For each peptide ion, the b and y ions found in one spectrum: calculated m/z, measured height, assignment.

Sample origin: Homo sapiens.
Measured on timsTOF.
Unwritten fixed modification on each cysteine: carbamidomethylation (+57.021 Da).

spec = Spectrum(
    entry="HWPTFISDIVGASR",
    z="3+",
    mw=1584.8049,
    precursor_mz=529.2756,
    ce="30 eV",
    peaks={
    333.188: (66, "y(3)"),
    390.210: (100, "y(4)"),
    421.198: (56, "b(3)"),
    489.278: (48, "y(5)"),
    522.246: (35, "b(4)"),
    602.362: (59, "y(6)"),
    669.314: (51, "b(5)"),
    782.398: (60, "b(6)"),
    804.421: (52, "y(8)"),
    984.457: (69, "b(8)")
}
)

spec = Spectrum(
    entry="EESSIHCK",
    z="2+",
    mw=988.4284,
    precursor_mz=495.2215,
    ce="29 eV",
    peaks={
    307.143: (78, "y(2)"),
    444.202: (100, "y(3)"),
    644.318: (52, "y(5)"),
    683.299: (69, "b(6)"),
    731.350: (67, "y(6)")
}
)

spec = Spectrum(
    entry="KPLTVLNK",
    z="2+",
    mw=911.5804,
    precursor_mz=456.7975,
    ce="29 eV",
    peaks={
    261.156: (18, "y(2)"),
    339.239: (20, "b(3)"),
    374.240: (52, "y(3)"),
    440.287: (38, "b(4)"),
    473.308: (98, "y(4)"),
    539.355: (33, "b(5)"),
    574.356: (36, "y(5)"),
    652.439: (29, "b(6)"),
    687.440: (100, "y(6)"),
    766.482: (29, "b(7)"),
    784.493: (86, "y(7)")
}
)

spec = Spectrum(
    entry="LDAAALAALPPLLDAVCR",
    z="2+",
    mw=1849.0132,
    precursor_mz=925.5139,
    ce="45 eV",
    peaks={
    442.230: (34, "b(5)"),
    555.314: (97, "b(6)"),
    626.351: (91, "b(7)"),
    697.388: (63, "b(8)"),
    1040.556: (83, "y(9)"),
    1224.677: (100, "y(11)")
}
)

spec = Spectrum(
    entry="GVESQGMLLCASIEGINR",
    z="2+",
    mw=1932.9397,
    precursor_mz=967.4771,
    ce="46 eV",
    peaks={
    175.119: (87, "y(1)"),
    286.140: (51, "b(3)"),
    373.172: (62, "b(4)"),
    402.246: (26, "y(3)"),
    459.267: (63, "y(4)"),
    558.252: (90, "b(6)"),
    588.310: (64, "y(5)"),
    689.292: (88, "b(7)"),
    701.394: (30, "y(6)"),
    788.426: (65, "y(7)"),
    802.376: (92, "b(8)"),
    859.463: (57, "y(8)"),
    915.460: (53, "b(9)"),
    1019.494: (45, "y(9)"),
    1075.491: (34, "b(10)"),
    1132.578: (100, "y(10)"),
    1146.528: (57, "b(11)"),
    1233.560: (21, "b(12)"),
    1245.662: (42, "y(11)"),
    1433.724: (47, "y(13)")
}
)